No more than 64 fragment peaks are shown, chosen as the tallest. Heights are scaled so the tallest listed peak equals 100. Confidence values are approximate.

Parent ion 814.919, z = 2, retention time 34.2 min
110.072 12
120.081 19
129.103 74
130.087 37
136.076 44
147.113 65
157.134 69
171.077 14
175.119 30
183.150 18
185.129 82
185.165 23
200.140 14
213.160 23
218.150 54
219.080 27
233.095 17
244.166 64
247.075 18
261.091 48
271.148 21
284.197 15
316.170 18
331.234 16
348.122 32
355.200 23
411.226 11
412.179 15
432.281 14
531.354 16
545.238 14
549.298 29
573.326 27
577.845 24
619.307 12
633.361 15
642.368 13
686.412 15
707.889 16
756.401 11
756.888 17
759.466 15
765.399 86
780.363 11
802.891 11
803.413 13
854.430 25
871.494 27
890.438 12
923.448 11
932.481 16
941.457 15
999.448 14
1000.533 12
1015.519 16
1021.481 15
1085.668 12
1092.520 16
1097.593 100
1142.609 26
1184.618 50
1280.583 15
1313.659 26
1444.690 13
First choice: ALMESPEGQLSLEPK
How sure: 90%
PTMs: none
Chemical formula: C70H117N17O25S
Monoisotopic mass: 1627.8127 Da
Explained intensity: 45%
Bond coverage: 10 of 14
Fragment matches:
| m/z | ion |
|---|---|
| 1097.593 | y10 |
| 185.129 | b2 |
| 129.103 | y1-H2O |
| 157.134 | a2 |
| 147.113 | y1 |
| 244.166 | y2 |
| 1184.618 | y11 |
| 130.087 | y1-NH3 |
| 348.122 | internal-MES |
| 549.298 | y10²⁺ |
| 871.494 | y8 |
| 573.326 | y5 |
| 1313.659 | y12 |
| 355.200 | y3-H2O |
| 316.170 | b3 |
| 686.412 | y6 |
| 1444.690 | y13 |
| 1000.533 | y9 |

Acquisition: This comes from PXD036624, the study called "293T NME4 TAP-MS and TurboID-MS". The biological material was derived from Homo sapiens. Conditions of this sample: strain: HEK293T; material: cells; treatment: bait: NME4. Proteolysis: trypsin. Instrument: Q Exactive HF; fragmentation: HCD.